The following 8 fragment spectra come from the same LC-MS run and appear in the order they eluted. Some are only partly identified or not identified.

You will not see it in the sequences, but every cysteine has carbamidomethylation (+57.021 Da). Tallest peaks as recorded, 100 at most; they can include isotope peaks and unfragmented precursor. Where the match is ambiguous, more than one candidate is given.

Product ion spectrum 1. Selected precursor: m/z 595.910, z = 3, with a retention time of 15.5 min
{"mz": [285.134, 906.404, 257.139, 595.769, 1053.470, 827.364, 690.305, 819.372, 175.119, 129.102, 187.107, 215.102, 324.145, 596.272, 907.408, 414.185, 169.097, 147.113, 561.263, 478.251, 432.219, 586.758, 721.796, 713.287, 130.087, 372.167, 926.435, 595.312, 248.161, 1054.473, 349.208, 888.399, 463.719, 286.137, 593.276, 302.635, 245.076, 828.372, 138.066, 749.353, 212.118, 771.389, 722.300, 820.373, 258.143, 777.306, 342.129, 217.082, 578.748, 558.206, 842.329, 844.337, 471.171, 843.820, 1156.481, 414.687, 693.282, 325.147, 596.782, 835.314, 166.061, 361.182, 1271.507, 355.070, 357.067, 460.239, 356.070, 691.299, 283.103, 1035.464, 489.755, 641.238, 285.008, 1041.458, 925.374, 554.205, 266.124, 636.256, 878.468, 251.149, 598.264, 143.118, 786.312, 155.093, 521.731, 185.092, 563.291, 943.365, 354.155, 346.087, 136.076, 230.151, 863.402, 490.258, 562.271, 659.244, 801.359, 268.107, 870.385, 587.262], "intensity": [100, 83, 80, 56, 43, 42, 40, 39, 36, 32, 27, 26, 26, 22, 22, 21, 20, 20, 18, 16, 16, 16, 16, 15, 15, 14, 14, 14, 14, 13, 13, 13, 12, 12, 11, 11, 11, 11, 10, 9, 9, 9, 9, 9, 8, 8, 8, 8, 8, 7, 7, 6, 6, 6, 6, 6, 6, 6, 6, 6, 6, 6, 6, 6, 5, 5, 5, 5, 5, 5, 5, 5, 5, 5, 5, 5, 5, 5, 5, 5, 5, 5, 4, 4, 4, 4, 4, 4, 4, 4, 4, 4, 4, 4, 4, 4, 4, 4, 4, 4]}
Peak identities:
y7: 827.36
y6: 690.31
y1: 175.12
a2: 187.11
b2: 215.10
y7^2+: 414.19
y5: 561.26
y4: 432.22
y13^2+: 721.80
y13-17^2+: 713.29
y8: 926.44
y8^2+: 463.72
y7 13C: 828.37
y13^2+ 13C: 722.30
y14-18^2+: 777.31
y10^2+: 578.75
y15^2+: 843.82
y10: 1156.48
y7^2+ 13C: 414.69
y12^2+: 693.28
y15-17^2+: 835.31
y3: 361.18
y11: 1271.51
y9: 1041.46
y11^2+: 636.26
y14^2+: 786.31
internal DDD: 346.09
y5 13C: 562.27
Best match: VDEGNDDDVHEEAADR (prob. 99%)
Mods: none
Monoisotopic mass: 1784.7085 Da
Intensity explained: 28%
Source protein: Hsp90 chaperone protein kinase-targeting subunit (EmuJ_000920400, A0A068YH70)
Looks chimeric with: HFSPEDETTK, charge 2, m/z 595.77; its peaks: y1 147.11, y2 248.16, b2 285.13, y3 349.21, b3 372.17, y4 478.25, y5 593.28, b5 598.26, y7 819.37, b7 842.33, y8 906.40, y9 1053.47

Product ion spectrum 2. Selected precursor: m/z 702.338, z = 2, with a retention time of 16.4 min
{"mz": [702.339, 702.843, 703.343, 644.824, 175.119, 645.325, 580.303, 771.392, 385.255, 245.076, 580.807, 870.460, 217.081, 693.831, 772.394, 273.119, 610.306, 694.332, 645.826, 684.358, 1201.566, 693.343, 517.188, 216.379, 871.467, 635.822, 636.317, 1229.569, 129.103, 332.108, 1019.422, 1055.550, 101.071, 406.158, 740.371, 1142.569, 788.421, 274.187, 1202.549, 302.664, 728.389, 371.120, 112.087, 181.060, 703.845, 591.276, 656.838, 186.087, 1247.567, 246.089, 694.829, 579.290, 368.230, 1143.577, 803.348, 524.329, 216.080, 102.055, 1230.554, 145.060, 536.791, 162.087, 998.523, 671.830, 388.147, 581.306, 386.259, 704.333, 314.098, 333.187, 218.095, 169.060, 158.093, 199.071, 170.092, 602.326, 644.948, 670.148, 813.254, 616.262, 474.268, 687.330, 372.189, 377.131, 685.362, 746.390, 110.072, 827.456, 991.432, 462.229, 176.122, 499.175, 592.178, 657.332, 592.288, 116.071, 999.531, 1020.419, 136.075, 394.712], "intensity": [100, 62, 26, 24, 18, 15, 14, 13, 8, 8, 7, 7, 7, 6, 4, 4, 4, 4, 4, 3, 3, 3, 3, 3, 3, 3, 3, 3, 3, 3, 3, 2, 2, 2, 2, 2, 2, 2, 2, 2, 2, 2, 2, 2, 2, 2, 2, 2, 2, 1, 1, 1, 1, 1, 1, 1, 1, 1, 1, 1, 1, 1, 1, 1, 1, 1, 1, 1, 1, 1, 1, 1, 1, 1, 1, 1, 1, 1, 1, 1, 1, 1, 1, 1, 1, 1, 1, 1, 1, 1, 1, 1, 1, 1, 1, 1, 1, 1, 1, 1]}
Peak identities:
p^2+: 702.34
p^2+ 13C: 702.84
p^2+ 13C2: 703.34
y11^2+: 644.82
y1: 175.12
y11^2+ 13C: 645.33
y10^2+: 580.30
y6-17: 771.39
y3: 385.26
b2: 245.08
y10^2+ 13C: 580.81
y7-17: 870.46
a2: 217.08
p-17^2+: 693.83
y6-17 13C: 772.39
internal SGQ: 273.12
p-17^2+ 13C: 694.33
y11^2+ 13C2: 645.83
y5-17: 684.36
a11: 1201.57
b5: 517.19
y7-17 13C: 871.47
y11-18^2+: 635.82
b11: 1229.57
b3: 332.11
b9: 1019.42
y9-17: 1055.55
immonium Q: 101.07
y10-17: 1142.57
y6: 788.42
b4-18: 371.12
immonium R-17: 112.09
p^2+ 13C3: 703.85
internal GQ: 186.09
p-17^2+ 13C2: 694.83
y3-17: 368.23
y10-17 13C: 1143.58
y4-17: 524.33
immonium E: 102.06
internal SG: 145.06
y9^2+: 536.79
y8-17: 998.52
y10^2+ 13C2: 581.31
y3 13C: 386.26
b3-18: 314.10
y1-17: 158.09
b6: 616.26
internal SGQV: 372.19
y5-17 13C: 685.36
a9: 991.43
y1 13C: 176.12
b5-18: 499.18
y8-17 13C: 999.53
b9 13C: 1020.42
y6^2+: 394.71
Best match: DESGQVSCRPIR (prob. 99%)
Mods: only the fixed ones
Monoisotopic mass: 1402.6623 Da
Intensity explained: 86%
Source protein: protein-synthesizing GTPase (EmuJ_000490900, A0A068XYW2)

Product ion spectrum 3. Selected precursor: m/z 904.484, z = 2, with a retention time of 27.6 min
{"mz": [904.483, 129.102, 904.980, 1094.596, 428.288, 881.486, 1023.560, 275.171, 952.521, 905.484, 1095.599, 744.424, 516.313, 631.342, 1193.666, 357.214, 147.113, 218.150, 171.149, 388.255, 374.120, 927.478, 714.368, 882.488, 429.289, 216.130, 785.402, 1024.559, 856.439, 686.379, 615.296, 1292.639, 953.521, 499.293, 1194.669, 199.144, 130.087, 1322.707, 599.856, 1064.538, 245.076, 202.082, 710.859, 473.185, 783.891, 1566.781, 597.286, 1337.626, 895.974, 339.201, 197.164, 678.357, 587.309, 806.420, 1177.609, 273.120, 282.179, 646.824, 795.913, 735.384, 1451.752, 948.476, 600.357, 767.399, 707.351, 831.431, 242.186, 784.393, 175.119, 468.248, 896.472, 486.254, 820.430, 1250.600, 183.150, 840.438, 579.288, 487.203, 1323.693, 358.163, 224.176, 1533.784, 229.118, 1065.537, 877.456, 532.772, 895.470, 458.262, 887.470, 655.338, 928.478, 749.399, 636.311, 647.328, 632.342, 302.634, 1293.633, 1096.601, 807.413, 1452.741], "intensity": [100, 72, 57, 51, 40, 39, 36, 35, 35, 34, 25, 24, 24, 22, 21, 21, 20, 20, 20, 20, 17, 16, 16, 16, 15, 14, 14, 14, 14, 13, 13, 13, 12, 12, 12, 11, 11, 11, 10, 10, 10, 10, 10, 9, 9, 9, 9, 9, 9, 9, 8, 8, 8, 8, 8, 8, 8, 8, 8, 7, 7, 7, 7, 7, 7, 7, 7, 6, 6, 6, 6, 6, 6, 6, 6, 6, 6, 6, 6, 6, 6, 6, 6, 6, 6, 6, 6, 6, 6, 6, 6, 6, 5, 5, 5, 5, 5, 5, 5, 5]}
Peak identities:
p^2+: 904.48
y1-18: 129.10
p^2+ 13C: 904.98
y11: 1094.60
y8: 881.49
y10: 1023.56
y3: 275.17
y9: 952.52
p^2+ 13C2: 905.48
y11 13C: 1095.60
y7: 744.42
y5: 516.31
y6: 631.34
y12: 1193.67
b3: 357.21
y1: 147.11
y2: 218.15
y4: 388.26
internal DEE: 374.12
b9: 927.48
b6: 714.37
y8 13C: 882.49
b7: 785.40
y10 13C: 1024.56
b8: 856.44
b5: 615.30
b12: 1292.64
y9 13C: 953.52
y5-17: 499.29
y12 13C: 1194.67
y1-17: 130.09
y13: 1322.71
b10: 1064.54
internal DE: 245.08
b13^2+: 710.86
internal DEEV: 473.19
y15^2+: 783.89
y15: 1566.78
b5-18: 597.29
p-17^2+: 895.97
b3-18: 339.20
b11: 1177.61
b12^2+: 646.82
b15^2+: 795.91
y14: 1451.75
b14^2+: 767.40
b16^2+: 831.43
b2: 242.19
y15^2+ 13C: 784.39
b4-18: 468.25
p-17^2+ 13C: 896.47
b4: 486.25
y16^2+: 840.44
internal LDEE: 487.20
internal LDE: 358.16
b2-18: 224.18
b14: 1533.78
internal LD: 229.12
b10 13C: 1065.54
b10^2+: 532.77
p-18^2+: 895.47
a4: 458.26
b9 13C: 928.48
b12^2+ 13C: 647.33
y6 13C: 632.34
b12 13C: 1293.63
y11 13C2: 1096.60
Best match: KLDEEVAAAHLDQLGAK (prob. 99%)
Mods: none
Monoisotopic mass: 1806.9476 Da
Intensity explained: 78%
Source protein: Adenosylhomocysteinase (EmuJ_000076900, A0A087VXV3)

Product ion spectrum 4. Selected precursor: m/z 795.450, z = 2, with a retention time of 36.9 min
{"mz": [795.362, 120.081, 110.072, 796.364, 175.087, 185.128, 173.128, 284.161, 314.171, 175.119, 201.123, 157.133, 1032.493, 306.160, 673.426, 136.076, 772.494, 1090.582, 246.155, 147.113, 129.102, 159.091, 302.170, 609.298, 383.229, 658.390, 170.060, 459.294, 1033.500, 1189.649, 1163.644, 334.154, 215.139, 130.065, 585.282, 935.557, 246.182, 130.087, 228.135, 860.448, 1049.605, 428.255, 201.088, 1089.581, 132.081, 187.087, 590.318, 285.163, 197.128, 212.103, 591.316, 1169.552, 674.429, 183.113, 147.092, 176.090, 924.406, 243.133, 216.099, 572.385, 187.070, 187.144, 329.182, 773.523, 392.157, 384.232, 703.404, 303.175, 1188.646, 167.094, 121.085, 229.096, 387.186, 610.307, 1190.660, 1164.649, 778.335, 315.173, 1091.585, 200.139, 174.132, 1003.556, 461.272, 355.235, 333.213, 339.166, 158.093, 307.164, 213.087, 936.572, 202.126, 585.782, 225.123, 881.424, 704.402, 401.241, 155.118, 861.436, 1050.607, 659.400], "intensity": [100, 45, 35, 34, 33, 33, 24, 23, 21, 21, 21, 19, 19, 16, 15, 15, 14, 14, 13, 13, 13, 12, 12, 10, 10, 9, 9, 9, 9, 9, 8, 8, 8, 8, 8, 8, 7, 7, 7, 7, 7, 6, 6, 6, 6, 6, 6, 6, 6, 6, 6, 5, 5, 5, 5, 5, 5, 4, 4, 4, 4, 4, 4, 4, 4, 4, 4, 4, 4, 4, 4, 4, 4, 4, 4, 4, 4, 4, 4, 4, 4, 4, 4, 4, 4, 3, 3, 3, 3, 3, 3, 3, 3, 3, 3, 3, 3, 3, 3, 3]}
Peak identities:
b2: 185.13
b3: 314.17
a2: 157.13
y6: 673.43
immonium Y: 136.08
y7: 772.49
y1: 147.11
y1-18: 129.10
y4: 459.29
y10: 1163.64
y8: 935.56
y2: 246.18
y1-17: 130.09
y9: 1049.61
y6 13C: 674.43
y5: 572.39
internal TLN: 329.18
internal NNY: 392.16
y10 13C: 1164.65
b3 13C: 315.17
y9 13C: 1050.61
Best match: LAELNNYVTLNVVK (prob. 99%)
Mods: none
Monoisotopic mass: 1588.8825 Da
Intensity explained: 23%
Source protein: E1 ubiquitin-activating enzyme (EmuJ_000711500, A0A068Y8K3)
Looks chimeric with: SLTVVSDALIEQSVK, charge 2, m/z 794.94; its peaks: b2 201.12, b3 302.17, y3 333.21, b4 401.24, y4 461.27, y5 590.32, y6 703.40, y10 1089.58, y11 1188.65

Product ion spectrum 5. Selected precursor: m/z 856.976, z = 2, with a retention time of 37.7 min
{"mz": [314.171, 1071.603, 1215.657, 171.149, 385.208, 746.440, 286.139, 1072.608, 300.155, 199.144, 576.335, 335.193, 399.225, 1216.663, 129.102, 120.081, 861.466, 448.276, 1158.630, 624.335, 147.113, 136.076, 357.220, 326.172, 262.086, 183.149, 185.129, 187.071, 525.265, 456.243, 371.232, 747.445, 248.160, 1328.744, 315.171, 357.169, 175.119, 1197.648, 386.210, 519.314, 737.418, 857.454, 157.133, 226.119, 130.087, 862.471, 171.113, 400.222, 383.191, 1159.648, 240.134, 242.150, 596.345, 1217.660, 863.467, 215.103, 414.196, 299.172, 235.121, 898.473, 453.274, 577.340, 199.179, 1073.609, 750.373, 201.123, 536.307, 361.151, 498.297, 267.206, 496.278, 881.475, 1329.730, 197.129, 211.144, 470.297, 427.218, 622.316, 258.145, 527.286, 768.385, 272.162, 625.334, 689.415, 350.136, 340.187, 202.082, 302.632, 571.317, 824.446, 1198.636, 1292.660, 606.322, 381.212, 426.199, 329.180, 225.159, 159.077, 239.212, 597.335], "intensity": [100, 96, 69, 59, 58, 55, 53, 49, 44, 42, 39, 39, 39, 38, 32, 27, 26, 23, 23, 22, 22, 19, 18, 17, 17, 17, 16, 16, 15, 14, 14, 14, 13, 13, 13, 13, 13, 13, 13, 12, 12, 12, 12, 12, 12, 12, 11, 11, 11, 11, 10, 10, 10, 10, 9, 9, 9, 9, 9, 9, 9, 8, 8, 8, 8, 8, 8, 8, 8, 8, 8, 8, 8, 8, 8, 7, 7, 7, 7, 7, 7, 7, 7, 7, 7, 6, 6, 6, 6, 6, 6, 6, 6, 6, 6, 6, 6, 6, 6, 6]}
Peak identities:
b3: 314.17
y11: 1071.60
y13: 1215.66
a2: 171.15
b4: 385.21
y8: 746.44
internal VDA: 286.14
y11 13C: 1072.61
internal DAL: 300.16
b2: 199.14
y6: 576.34
y3: 335.19
internal VDAL: 399.23
y13 13C: 1216.66
y1-18: 129.10
y9: 861.47
y4: 448.28
y12: 1158.63
b7-18: 624.34
y1: 147.11
internal PID: 326.17
internal PI-28: 183.15
internal AL: 185.13
internal DA: 187.07
y8 13C: 747.45
y2: 248.16
y14: 1328.74
b3 13C: 315.17
y13-18: 1197.65
b4 13C: 386.21
y5: 519.31
internal AL-28: 157.13
y1-17: 130.09
y9 13C: 862.47
internal LG: 171.11
internal PIDG: 383.19
internal LGS-18: 240.13
internal ALG: 242.15
y13 13C2: 1217.66
y9 13C2: 863.47
internal VD: 215.10
internal GLGA: 299.17
y6 13C: 577.34
y11 13C2: 1073.61
internal IS: 201.12
y11^2+: 536.31
b5: 498.30
internal PIDGL: 496.28
internal PI: 211.14
a5: 470.30
internal LGS: 258.15
internal AIS: 272.16
b7-18 13C: 625.33
y7: 689.42
y13-17: 1198.64
internal ALGS: 329.18
internal DA-28: 159.08
Best match: VVDALGSPIDGLGAISTK (prob. 99%)
Mods: none
Monoisotopic mass: 1711.9356 Da
Intensity explained: 76%
Source protein: ATP synthase subunit alpha (EmuJ_000720500, A0A068Y4E4)

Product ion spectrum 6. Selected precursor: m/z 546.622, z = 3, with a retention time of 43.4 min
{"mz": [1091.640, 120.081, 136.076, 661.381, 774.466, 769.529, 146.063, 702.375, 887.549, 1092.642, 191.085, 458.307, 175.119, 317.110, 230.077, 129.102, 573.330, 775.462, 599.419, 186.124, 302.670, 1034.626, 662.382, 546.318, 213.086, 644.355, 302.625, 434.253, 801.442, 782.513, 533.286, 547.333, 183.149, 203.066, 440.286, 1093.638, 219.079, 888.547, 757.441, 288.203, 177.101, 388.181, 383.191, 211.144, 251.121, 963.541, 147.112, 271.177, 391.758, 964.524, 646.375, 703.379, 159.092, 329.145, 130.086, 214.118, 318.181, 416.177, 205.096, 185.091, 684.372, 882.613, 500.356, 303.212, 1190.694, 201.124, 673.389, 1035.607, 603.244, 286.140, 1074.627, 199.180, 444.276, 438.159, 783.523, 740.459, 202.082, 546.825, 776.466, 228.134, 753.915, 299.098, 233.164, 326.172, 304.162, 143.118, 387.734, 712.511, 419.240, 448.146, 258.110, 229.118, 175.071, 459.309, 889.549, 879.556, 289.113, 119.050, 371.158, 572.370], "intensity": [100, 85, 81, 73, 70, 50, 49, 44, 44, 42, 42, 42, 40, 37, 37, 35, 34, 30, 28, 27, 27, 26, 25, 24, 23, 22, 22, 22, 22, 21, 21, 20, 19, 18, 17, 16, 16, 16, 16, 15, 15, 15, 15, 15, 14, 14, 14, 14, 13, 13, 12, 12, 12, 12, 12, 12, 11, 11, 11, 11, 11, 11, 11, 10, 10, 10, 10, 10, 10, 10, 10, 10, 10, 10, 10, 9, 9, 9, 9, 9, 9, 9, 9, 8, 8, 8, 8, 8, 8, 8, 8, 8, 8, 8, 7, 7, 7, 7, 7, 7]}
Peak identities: no assignments
Best match: not identified

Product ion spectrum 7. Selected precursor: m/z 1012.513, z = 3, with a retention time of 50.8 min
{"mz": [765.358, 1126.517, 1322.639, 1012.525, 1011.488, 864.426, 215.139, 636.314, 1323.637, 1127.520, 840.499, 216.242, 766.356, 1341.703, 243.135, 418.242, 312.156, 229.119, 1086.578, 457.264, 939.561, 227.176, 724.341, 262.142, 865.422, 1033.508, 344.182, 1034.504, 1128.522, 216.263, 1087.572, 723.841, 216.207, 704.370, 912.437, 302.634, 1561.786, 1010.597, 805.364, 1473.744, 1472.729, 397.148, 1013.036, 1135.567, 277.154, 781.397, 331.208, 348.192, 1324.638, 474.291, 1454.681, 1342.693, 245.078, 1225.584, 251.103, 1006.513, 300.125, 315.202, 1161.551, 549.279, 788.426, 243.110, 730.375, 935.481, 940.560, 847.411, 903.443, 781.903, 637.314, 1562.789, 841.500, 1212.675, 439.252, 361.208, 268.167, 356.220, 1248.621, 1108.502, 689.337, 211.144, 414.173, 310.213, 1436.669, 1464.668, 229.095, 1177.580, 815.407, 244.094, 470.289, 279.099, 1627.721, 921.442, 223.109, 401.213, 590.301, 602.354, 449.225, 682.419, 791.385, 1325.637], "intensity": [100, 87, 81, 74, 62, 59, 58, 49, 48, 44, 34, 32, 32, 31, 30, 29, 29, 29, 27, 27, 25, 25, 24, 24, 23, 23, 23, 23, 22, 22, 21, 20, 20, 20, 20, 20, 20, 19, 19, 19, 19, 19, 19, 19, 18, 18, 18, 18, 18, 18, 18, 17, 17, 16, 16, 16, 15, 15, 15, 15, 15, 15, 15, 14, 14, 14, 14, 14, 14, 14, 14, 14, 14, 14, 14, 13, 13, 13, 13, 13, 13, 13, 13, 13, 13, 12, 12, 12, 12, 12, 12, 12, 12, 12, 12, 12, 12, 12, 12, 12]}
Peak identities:
b2: 227.18
y13-17: 1473.74
y9: 1006.51
y3: 315.20
y7: 730.38
Best match: LLAAEFQCTPSDLVELELYLADTQPAK (prob. 60%); other (prob. 40%)

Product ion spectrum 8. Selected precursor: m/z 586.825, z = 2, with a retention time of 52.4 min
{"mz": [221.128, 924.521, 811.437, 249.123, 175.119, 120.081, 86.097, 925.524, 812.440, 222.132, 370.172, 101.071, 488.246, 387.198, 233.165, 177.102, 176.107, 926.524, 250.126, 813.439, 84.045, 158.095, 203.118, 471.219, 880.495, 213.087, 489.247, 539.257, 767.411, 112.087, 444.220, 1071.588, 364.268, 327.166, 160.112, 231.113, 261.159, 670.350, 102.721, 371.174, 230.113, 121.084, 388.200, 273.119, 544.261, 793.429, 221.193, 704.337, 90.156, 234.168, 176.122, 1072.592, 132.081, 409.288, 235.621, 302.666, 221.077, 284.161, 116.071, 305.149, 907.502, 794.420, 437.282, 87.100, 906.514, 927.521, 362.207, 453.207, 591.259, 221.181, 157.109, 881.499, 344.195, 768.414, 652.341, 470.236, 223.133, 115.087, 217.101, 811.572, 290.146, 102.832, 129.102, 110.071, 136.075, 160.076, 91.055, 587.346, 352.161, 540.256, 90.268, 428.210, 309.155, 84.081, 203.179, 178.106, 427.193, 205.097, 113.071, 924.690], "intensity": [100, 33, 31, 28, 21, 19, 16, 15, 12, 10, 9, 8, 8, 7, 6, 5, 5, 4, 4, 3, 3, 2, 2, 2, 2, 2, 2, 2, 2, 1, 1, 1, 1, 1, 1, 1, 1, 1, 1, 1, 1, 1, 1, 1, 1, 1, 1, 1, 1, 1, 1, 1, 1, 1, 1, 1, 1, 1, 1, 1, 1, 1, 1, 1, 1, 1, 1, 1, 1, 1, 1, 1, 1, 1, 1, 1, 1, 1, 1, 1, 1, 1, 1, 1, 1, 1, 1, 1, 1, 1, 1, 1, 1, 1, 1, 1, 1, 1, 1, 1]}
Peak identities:
a2: 221.13
y8: 924.52
b2: 249.12
immonium F: 120.08
y8 13C: 925.52
a2 13C: 222.13
immonium Q: 101.07
y8 13C2: 926.52
b2 13C: 250.13
immonium E-18: 84.05
immonium R-17: 112.09
y9: 1071.59
b2-18: 231.11
immonium F 13C: 121.08
y9 13C: 1072.59
y8-17: 907.50
y8-18: 906.51
y8 13C3: 927.52
a2 13C2: 223.13
y1-18: 129.10
immonium K-17: 84.08
Best match: TFEQVPAPRK (prob. 60%); other (prob. 40%)

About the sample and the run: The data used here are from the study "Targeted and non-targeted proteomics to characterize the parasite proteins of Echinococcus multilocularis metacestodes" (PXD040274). The sample comes from Echinococcus multilocularis. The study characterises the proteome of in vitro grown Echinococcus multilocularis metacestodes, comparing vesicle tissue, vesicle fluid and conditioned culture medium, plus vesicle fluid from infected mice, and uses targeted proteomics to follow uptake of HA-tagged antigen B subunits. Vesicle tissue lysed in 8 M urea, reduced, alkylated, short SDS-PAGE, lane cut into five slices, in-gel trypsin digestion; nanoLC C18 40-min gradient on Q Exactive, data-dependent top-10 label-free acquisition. Sample details: material: metacestode vesicle tissue; method: nanoLC C18, Q Exactive, data-dependent label-free. Enzymatic digestion was performed using trypsin. Note that fragmentation was by HCD.